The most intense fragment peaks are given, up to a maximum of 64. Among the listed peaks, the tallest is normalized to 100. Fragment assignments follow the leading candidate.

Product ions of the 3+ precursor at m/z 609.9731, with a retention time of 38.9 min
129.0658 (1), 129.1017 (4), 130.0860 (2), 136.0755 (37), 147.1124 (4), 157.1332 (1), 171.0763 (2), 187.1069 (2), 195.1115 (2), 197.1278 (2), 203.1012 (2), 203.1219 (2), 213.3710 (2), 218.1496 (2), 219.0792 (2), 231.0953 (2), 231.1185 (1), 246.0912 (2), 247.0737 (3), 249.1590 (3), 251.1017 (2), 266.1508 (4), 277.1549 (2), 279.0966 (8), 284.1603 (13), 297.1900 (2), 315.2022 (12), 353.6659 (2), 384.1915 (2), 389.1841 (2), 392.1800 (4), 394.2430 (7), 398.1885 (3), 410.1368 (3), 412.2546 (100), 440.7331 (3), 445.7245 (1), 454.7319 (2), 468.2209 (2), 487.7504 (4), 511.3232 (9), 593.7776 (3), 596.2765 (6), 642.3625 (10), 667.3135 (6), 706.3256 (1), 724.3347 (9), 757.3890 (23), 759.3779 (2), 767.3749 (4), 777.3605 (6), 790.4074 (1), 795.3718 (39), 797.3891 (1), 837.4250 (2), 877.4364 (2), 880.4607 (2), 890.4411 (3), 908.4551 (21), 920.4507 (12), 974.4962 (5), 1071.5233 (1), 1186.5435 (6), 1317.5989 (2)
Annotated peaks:
147.1124 y1
218.1496 y2
315.2022 y3
412.2546 y4
511.3232 y5
642.3625 y6
757.3890 y7
920.4507 y8
129.0658 b2
468.2209 b5
596.2765 b6
667.3135 b7
724.3347 b8
795.3718 b9
398.1885 b9(2+)
908.4551 b10
454.7319 b10(2+)
1071.5233 b11
1186.5435 b12
593.7776 b12(2+)
129.1017 y1-18
130.0860 y1-17
297.1900 y3-18
394.2430 y4-18
706.3256 b8-18
353.6659 b8-18(2+)
777.3605 b9-18
389.1841 b9-18(2+)
890.4411 b10-18
445.7245 b10-18(2+)
767.3749 a9
880.4607 a10
195.1115 internal PP
197.1278 internal VP
203.1012 internal TT
219.0792 internal DM-28
247.0737 internal DM
249.1590 internal LY-28
251.1017 internal YD-28
266.1508 internal PPA
277.1549 internal LY
279.0966 internal YD
392.1800 internal LYD
410.1368 internal YDM
136.0755 imm Y
Leading candidate: AGTTHQAGALYDMVPPAK [0.99]
Modifications: none
Molecular formula: C80H126N22O25S
Theoretical neutral mass: 1826.8985 Da
Precursor mass error: -0.6 ppm
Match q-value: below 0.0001
Neutral mass: 1826.897 Da
Order not fixed by the main ion series: A1-G2, T3-H5

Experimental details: Sample from Maribacter sp. MAR_2009_72. Conditions of this sample: strain: MAR_2009_72 (DSM 29384); material: cells; medium: HaHa_100V with 0.3 g/L casamino acids; treatment: galactose; dose: 2 g/L; time: harvest at OD600 0.25. The proteins had been digested by trypsin. The spectra come from Q Exactive HF, and fragmentation was by HCD.